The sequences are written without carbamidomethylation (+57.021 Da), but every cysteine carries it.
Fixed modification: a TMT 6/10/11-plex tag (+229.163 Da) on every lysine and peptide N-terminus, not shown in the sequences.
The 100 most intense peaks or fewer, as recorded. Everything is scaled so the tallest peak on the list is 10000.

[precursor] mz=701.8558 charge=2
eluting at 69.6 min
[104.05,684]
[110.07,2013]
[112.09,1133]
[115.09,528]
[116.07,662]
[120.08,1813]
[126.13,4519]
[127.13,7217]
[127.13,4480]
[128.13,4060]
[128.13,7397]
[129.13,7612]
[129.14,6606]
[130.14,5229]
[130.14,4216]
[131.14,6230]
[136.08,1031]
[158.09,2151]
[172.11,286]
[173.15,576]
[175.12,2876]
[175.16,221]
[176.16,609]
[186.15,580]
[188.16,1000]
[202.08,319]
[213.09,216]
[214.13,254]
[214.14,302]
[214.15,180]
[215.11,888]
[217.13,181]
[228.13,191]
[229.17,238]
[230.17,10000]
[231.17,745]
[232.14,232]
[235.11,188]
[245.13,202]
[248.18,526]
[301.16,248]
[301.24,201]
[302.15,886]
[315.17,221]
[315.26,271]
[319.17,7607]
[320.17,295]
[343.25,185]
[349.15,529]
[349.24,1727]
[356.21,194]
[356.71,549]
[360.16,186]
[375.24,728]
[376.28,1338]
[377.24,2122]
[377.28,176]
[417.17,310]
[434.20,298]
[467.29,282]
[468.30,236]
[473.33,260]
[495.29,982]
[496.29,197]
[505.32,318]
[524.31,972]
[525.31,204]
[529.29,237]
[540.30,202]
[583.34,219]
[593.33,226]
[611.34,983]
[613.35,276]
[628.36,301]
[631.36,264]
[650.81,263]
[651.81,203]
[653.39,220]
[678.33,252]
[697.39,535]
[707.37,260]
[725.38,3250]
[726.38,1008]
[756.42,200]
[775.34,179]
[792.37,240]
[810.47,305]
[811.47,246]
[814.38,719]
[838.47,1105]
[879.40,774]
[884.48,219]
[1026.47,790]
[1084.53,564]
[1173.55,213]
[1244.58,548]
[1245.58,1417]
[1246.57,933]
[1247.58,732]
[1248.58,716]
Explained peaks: immonium M = 104.05, immonium R-NH3 = 112.09, immonium F = 120.08, reporter = 126.13, reporter = 127.13, reporter = 127.13, reporter = 128.13, reporter = 128.13, reporter = 129.13, reporter = 129.14, reporter = 130.14, reporter = 130.14, reporter = 131.14, y1-NH3 = 158.09, y1 = 175.12, internal-SN = 202.08, y2-H2O = 214.13, y2-NH3 = 215.11, internal-NL = 228.13, cleaved tag = 230.17, cleaved tag 13C = 231.17, y2 = 232.14, internal-FS = 235.11, y3-H2O = 301.16, y3-NH3 = 302.15, internal-SNL = 315.17, y3 = 319.17, y3 13C = 320.17, internal-FSN = 349.15, a1 = 349.24, internal-LMD = 360.16, b1 = 377.24, y4-NH3 = 417.17, y4 = 434.20, b2 = 524.31, b2 13C = 525.31, a3 = 583.34, b3-H2O = 593.33, b3 = 611.34, y6 = 678.33, a4 = 697.39, b4-H2O = 707.37, b4 = 725.38, b4 13C = 726.38, y7-NH3 = 775.34, y7 = 792.37, a5 = 810.47, a5 13C = 811.47, b5 = 838.47, y8 = 879.40, y9 = 1026.47, b7 = 1084.53
Assignment: FFSNLMDSGR (0.99)
Modifications: only the fixed ones
Formula: C59[13C]4H96N15[15N]O18S
Theoretical neutral mass: 1401.6914 Da
Intensity explained: 82%
Cleavages seen: 9 of 9
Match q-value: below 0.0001
Source protein: Phosphoglucomutase-like protein 5 (Pgm5, Q8BZF8)
Location: 366-375
Apparently also in the isolation window: GQNVQQVSYAIGALAK (3+, m/z 702.41): y1 = 376.28, b3 = 529.29, b4 = 628.36, b5 = 756.42, b6 = 884.48

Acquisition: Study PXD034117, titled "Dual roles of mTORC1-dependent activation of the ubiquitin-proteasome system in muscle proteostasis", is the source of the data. Species of origin: Mus musculus. The digest was prepared with trypsin. MS/MS acquired on Q Exactive HF.